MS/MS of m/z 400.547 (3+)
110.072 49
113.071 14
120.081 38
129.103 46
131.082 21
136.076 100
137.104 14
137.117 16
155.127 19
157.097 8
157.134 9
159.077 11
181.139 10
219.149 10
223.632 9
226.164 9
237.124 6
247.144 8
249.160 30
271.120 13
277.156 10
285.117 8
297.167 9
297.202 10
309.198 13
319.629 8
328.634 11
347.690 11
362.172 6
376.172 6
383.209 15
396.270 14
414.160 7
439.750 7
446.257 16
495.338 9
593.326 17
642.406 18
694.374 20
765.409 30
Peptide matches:
1) GTYLATFHQR(+6.02) (99%)
PTMs: a heavy SILAC label on R10 | Chemical formula: C48[13C]6H80N16O15 | Bond coverage: 8 of 9 | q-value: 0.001 | Protein: Eukaryotic translation initiation factor 3 subunit B (EIF3B, P55884) | Position in protein: 346-355 | Species: Homo sapiens | Observed mass: 1198.619 Da | Stretches of unproven order: G1-T2
Interpreted peaks: Imm-H at 110.07, Imm-F at 120.08, a2 at 131.08, Imm-Y at 136.08, b2 at 159.08, y1 at 181.14, y3++ at 223.63, int. YL-CO at 249.16, int. YL at 277.16, y4++ at 297.17, y2 at 309.20, y5++ at 347.69, y6++ at 383.21, y7++ at 439.75, y3 at 446.26, y4 at 593.33, y5 at 694.37, y6 at 765.41

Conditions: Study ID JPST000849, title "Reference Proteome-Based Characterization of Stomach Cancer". In terms of species, the sample is from Homo sapiens. Experimental condition: strain: SNU-1; material: cells; health: stomach cancer; fraction: fraction 7. The peptides come from proteins digested with trypsin. Instrument: Q Exactive, HCD.